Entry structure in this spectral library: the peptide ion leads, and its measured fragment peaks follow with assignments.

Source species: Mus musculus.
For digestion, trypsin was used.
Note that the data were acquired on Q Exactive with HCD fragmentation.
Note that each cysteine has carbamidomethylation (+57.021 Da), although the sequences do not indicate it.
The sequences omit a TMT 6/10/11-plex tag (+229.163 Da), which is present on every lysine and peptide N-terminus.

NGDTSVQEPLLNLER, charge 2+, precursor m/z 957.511
- 136.076 0.33
- 155.082 0.13
- 158.093 0.09 y1-NH3
- 175.119 0.62 y1
- 183.149 0.17 int. PL-CO
- 188.160 0.10
- 211.144 0.15 int. PL
- 228.135 0.15 int. VQ
- 230.170 0.76 cleaved tag
- 258.109 0.08 int. QE
- 290.150 0.08
- 301.208 0.08
- 316.219 0.16 a1
- 344.213 0.34 b1
- 376.275 0.13
- 401.235 0.15 b2
- 414.292 0.08
- 438.272 0.09 int. PLLN
- 444.277 0.09
- 477.324 0.10
- 514.263 0.11 y4-NH3
- 516.262 1.00 b3
- 531.294 0.08 y4
- 617.309 0.16 b4
- 686.330 0.13 b5-H2O
- 704.342 0.31 b5
- 775.417 0.11 a6
- 803.410 0.24 b6
- 804.413 0.32
- 854.510 0.55 y7
- 931.468 0.26 b7
- 949.002 0.17 prec-NH3^2
- 983.552 0.07 y8
- 1060.512 0.28 b8
- 1112.610 0.07
- 1298.717 0.08
- 1398.765 0.18 y12
- 1399.763 0.22 y12 isotope
- 1757.895 0.12
- 1759.902 0.12
P(correct): 0.99

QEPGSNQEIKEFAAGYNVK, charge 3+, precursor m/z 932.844
- 120.081 0.04 imm(F)
- 136.076 0.04 imm(Y)
- 173.150 0.08
- 176.160 0.04
- 186.153 0.05
- 230.170 1.00 cleaved tag
- 247.197 0.10
- 330.233 0.25 a1
- 358.228 0.57 b1
- 376.275 0.49 y1
- 459.276 0.25 a2
- 475.344 0.20 y2
- 487.272 0.70 b2
- 513.363 0.04
- 589.386 0.14 y3
- 752.450 0.05 y4
- 785.932 0.04
- 792.961 0.10 y10^2
- 809.472 0.20 y5
- 835.955 0.04
- 836.457 0.10
- 842.422 0.05 b6
- 849.501 0.04 y11^2
- 849.946 0.15
- 880.509 0.20 y6
- 909.493 0.04
- 923.492 0.11 b12^2
- 923.990 0.16 b12^2 isotope
- 927.167 0.09 prec-NH3^3
- 951.548 0.11 y7
- 959.514 0.09
- 995.525 0.08
- 1098.615 0.09 y8
- 1099.517 0.08 b8
- 1155.630 0.04 y17^2
- 1156.132 0.14
- 1213.614 0.04
- 1312.691 0.09
- 1320.198 0.05
- 1320.690 0.09
P(correct): 0.99

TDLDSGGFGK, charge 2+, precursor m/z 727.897
- 110.072 0.07
- 120.081 0.05 imm(F)
- 173.150 0.08
- 175.119 0.07
- 175.157 0.07
- 176.160 0.09
- 188.160 0.12
- 202.108 0.12
- 230.170 1.00 cleaved tag
- 245.149 0.05
- 284.186 0.09
- 287.192 0.06
- 303.223 0.11 a1
- 331.219 0.14 b1
- 359.029 0.09
- 374.259 0.04
- 376.276 0.21 y1
- 402.218 0.04
- 433.297 0.23 y2
- 446.245 0.77 b2
- 485.286 0.04
- 559.329 0.12 b3
- 580.368 0.10 y3
- 617.298 0.06
- 624.314 0.04
- 637.389 0.09 y4
- 674.356 0.51 b4
- 694.408 0.10 y5
- 718.892 0.05 prec-H2O^2
- 719.392 0.05 prec-NH3^2
- 761.387 0.04 b5
- 781.441 0.47 y6
- 875.428 0.08 b7
- 896.468 0.11 y7
- 994.508 0.06 a8
- 1009.552 0.14 y8
- 1022.497 0.06 b8
- 1225.627 0.04
- 1296.662 0.05
- 1297.666 0.24
P(correct): 0.99

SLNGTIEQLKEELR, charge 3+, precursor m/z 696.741
- 102.055 0.10 imm(E)
- 110.072 0.40
- 112.087 0.11 imm(R-NH3)
- 120.081 0.22
- 136.076 0.25
- 158.093 0.11 y1-NH3
- 173.150 0.09
- 175.119 0.66 y1
- 188.160 0.16
- 230.170 1.00 cleaved tag
- 288.203 0.79 y2
- 317.202 0.31 b1
- 376.276 0.24
- 417.245 0.12 y3
- 430.285 0.14 b2
- 433.297 0.26
- 544.330 0.18 b3
- 562.340 0.21
- 572.285 0.09
- 572.850 0.10 y7^2
- 601.352 0.11 b4
- 642.313 0.15
- 674.402 0.09 a5
- 684.387 0.10 b5-H2O
- 702.397 0.32 b5
- 714.398 0.11
- 772.469 0.10
- 815.485 0.10 b6
- 830.471 0.11
- 836.988 0.11
- 886.515 0.11 y13^2
- 901.006 0.10 b12^2
- 901.508 0.17 b12^2 isotope
- 944.524 0.16 b7
- 957.539 0.11 b13^2
- 958.038 0.20 b13^2 isotope
- 966.045 0.11
- 966.544 0.34
- 967.046 0.49
- 1006.508 0.09
P(correct): 0.99